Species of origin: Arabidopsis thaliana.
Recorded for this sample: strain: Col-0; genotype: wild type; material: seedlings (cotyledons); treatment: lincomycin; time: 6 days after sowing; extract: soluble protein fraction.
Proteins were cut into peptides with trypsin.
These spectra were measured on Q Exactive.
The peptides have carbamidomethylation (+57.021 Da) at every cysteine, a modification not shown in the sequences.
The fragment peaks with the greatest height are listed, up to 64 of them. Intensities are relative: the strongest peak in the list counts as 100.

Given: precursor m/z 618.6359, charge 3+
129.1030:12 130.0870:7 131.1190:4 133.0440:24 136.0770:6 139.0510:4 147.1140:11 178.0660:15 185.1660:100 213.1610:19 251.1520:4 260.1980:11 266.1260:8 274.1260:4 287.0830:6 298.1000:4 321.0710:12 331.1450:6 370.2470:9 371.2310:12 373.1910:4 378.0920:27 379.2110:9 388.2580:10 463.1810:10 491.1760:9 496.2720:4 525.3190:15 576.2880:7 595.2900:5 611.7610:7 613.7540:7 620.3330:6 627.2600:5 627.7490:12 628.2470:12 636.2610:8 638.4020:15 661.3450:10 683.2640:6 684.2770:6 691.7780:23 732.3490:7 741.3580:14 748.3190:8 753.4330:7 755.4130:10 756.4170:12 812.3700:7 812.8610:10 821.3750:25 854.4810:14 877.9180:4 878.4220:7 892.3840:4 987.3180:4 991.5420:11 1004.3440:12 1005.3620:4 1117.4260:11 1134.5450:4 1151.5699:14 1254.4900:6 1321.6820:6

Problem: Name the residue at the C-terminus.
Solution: K, that is, lysine.

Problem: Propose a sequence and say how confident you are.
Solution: VICCGICHTDIHQIK 0.99

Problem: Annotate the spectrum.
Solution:
- 147.11: y1
- 260.20: y2
- 388.26: y3
- 525.32: y4
- 638.40: y5
- 753.43: y6
- 854.48: y7
- 991.54: y8
- 496.27: y8^2+
- 1151.57: y9
- 576.29: y9^2+
- 1321.68: y11
- 661.35: y11^2+
- 741.36: y12^2+
- 821.38: y13^2+
- 877.92: y14^2+
- 213.16: b2
- 373.19: b3
- 129.10: y1-H2O
- 130.09: y1-NH3
- 370.25: y3-H2O
- 371.23: y3-NH3
- 1134.55: y9-NH3
- 732.35: y12-H2O^2+
- 812.37: y13-H2O^2+
- 812.86: y13-NH3^2+
- 185.17: a2
- 251.15: IH internal
- 266.13: HQ internal
- 274.13: IC internal
- 298.10: CH internal
- 321.07: CC internal
- 331.15: CGI internal
- 378.09: CCG internal
- 379.21: IHQ internal
- 491.18: ICCG internal
- 133.04: C(cam) immonium
- 878.42: y14^2+ 13C

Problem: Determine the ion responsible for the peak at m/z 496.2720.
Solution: The signal at m/z 496.2720 corresponds to y8^2+, namely the last 8 residues (HTDIHQIK), charge 2+.